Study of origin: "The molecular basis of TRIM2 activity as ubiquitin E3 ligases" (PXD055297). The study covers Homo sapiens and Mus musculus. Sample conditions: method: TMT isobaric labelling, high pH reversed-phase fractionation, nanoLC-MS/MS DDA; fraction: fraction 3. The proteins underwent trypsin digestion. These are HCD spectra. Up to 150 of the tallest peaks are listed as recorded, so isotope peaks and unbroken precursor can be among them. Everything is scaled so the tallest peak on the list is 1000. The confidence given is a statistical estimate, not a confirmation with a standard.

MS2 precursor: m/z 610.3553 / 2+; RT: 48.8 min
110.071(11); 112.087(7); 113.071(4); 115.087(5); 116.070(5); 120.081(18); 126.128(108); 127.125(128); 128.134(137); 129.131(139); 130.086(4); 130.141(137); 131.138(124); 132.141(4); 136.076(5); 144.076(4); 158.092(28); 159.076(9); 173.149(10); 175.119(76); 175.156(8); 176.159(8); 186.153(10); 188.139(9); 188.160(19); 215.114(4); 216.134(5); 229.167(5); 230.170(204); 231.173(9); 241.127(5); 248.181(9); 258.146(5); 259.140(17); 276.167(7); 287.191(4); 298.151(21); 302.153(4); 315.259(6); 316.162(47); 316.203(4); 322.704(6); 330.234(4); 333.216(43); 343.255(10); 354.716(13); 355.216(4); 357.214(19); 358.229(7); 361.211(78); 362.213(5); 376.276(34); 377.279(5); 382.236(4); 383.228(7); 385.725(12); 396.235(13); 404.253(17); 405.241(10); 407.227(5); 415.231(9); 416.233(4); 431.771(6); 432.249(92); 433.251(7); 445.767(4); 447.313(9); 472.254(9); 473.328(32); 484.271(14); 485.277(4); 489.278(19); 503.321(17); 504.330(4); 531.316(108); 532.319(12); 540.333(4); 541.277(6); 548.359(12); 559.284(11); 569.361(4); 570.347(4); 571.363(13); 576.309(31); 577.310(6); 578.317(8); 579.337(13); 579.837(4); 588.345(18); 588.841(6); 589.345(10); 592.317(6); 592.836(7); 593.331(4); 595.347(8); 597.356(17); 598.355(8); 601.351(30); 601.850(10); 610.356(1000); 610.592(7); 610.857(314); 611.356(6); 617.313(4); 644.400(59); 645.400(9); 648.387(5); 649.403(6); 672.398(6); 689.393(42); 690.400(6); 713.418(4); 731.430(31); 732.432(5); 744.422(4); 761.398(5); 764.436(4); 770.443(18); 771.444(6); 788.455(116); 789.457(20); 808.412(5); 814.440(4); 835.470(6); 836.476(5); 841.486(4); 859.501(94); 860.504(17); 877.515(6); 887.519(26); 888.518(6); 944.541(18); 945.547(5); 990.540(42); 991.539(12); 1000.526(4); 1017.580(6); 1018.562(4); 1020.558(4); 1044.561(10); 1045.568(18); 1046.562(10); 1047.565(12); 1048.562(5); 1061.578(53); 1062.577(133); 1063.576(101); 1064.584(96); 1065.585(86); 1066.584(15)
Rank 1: (tmt)-MAVISGVGTR
Chance of being right: 99%
Calculated mass: 1218.6957 Da
Matched intensity: 75%
Backbone bonds with an ion: 9 of 9
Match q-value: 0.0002
Source protein: Elongator complex protein 3 (Elp3, Q9CZX0)
Neutral mass: 1218.696 Da
Residues the ladder does not order: none
Fragment assignments:
112.087	imm R-NH3
126.128	reporter ion
127.125	reporter ion
128.134	reporter ion
129.131	reporter ion
130.141	reporter ion
131.138	reporter ion
132.141	reporter ion+i
158.092	y1-NH3
159.076	GT internal
175.119	y1
230.170	tag ion
231.173	tag ion+i
258.146	ISG internal
259.140	y2-NH3
276.167	y2
316.162	y3-NH3
333.216	a1
357.214	VISG internal
361.211	b1
362.213	b1+i
385.725	y8-H2O(2+)
404.253	a2
415.231	y4-NH3
416.233	y4-NH3+i
432.249	b2
433.251	b2+i
472.254	y5-NH3
489.278	y5
503.321	a3
531.316	b3
532.319	b3+i
559.284	y6-NH3
576.309	y6
577.310	y6+i
601.351	precursor-H2O(2+)
601.850	precursor-H2O(2+)+i
610.356	precursor(2+)
610.857	precursor(2+)+i
611.356	precursor(2+)+2i
644.400	b4
645.400	b4+i
689.393	y7
690.400	y7+i
713.418	b5-H2O
731.430	b5
732.432	b5+i
770.443	b6-H2O
771.444	b6-H2O+i
788.455	b6
789.457	b6+i
841.486	y9-H2O
859.501	y9
860.504	y9+i
887.519	b7
888.518	b7+i
944.541	b8
945.547	b8+i